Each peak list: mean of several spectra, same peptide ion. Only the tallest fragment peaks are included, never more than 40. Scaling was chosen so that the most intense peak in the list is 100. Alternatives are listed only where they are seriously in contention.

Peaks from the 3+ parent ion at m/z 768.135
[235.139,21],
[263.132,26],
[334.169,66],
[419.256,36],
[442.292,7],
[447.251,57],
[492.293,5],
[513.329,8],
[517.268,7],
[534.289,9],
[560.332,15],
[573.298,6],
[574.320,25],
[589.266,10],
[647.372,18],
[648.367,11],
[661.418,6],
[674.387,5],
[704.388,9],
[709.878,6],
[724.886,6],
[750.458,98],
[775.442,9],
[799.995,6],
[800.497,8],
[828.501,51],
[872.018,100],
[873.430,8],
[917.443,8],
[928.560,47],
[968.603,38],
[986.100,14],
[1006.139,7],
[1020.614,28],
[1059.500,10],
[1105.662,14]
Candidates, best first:
1. YVALISGVPAIIHPGALILAVSK (prob. 90%)
Mods: none
Monoisotopic mass: 2301.3824 Da
Explained intensity: 80%
Marked peaks:
968.60	y10
1105.66	y11 +H
750.46	y15^2
800.00	y16^2 +V
828.50	y17^2 +G
872.02	y18^2 +S
928.56	y19^2 +I
1020.61	y21^2 +AL
263.13	b2 +YV
334.17	b3 +A
447.25	b4 +L
560.33	b5 +I
647.37	b6 +S
704.39	b7 +G
235.14	a2
419.26	a4
648.37	b6 13C
800.50	y16^2 13C

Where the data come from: This one is from Zea mays. Spectra were acquired by CID fragmentation.